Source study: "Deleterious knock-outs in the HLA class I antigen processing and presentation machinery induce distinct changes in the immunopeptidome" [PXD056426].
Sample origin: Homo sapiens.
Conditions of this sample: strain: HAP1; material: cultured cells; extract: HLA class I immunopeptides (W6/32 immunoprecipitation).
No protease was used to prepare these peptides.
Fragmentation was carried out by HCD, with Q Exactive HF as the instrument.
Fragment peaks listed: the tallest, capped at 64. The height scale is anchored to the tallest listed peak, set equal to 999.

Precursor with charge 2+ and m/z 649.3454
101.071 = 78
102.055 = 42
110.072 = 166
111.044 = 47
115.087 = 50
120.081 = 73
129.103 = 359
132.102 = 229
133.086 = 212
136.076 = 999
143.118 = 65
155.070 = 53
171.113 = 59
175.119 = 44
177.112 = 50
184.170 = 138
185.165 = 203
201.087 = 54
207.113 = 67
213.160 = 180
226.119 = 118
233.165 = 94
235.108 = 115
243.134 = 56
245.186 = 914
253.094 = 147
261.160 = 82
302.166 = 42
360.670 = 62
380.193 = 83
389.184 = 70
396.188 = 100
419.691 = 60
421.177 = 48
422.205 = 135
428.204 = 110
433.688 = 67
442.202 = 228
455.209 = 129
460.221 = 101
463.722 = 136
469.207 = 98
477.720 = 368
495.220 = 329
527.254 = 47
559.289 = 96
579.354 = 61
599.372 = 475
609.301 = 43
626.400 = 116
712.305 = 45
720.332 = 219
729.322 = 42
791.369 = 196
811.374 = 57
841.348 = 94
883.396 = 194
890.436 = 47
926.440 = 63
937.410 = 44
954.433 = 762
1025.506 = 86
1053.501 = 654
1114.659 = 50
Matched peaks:
  136.076 Y immonium
  245.186 y2
  954.433 b8
  1053.501 b9
  477.720 b8^2
  495.220 b4
  132.102 y1
  442.202 b7^2
  720.332 b6
  185.165 internal-VI-CO
  883.396 b7
  213.160 internal-VI
  110.072 H immonium
  253.094 internal-HD
  226.119 internal-PQ
  235.108 internal-YA
  460.221 internal-PQYA
  469.207 b8-NH3^2
  559.289 internal-PQYAV
  1025.506 a9
  380.193 b3
  101.071 Q immonium
  389.184 internal-PQY
  207.113 internal-YA-CO
  433.688 b7-NH3^2
  143.118 internal-AV-CO
  926.440 a8
  360.670 b6^2
  171.113 internal-AV
  243.134 b2
  527.254 b9^2
  937.410 b8-NH3
  102.055 E immonium
Possible identities:
1. LEHDPQYAVIL | almost certain
Modified residues: none | Chemical formula: C60H92N14O18 | Theoretical neutral mass: 1296.6714 Da | Precursor mass error: +3.7 ppm | Backbone bonds with an ion: 8 of 10 | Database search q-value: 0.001 | Organism: Homo sapiens | Order not fixed by the main ion series: L1-E2, P5-Q6